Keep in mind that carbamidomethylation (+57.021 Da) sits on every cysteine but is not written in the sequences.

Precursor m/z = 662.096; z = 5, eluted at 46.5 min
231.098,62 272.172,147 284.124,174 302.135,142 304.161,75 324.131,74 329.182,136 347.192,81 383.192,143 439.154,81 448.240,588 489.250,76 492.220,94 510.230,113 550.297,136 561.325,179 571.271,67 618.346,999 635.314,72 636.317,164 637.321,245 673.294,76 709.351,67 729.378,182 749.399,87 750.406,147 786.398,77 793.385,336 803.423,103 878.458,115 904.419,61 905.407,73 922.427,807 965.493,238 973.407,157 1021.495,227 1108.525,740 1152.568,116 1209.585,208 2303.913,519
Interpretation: HGESVYNEENRFCGWHDADLSGQGITEAK
Est. probability: 0.90
Alternatives: -
PTMs: only the fixed ones
Molecular formula: C140H204N42O50S
Monoisotopic mass: 3305.4432 Da
Share of listed intensity explained: 40%
Organism: Schistosoma mansoni
Stretches of unproven order: H1-E3, S4-V5, N7-D19, L20-S21, G22-Q23, E27-K29
Explained peaks:
324.131 b3+
329.182 y3-H2O+
347.192 y3+
439.154 int. HDAD
448.240 y4+
492.220 b5-H2O+
510.230 b5+
561.325 y5+
618.346 y6+
673.294 b6+
729.378 y7-NH3+
786.398 y8-NH3+
803.423 y8+
2303.913 b19+
Likely interfering peptide: DVSVENEFVER, charge 2, m/z 661.81; its peaks: b3+ 302.135, y2+ 304.161, y4+ 550.297, y6+ 793.385, y7+ 922.427, y8+ 1021.495, y9+ 1108.525

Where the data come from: Species sampled: Schistosoma mansoni. The sample: material: esophageal fragment; time: adult, 45 days after mouse infection. Digestion was done with trypsin.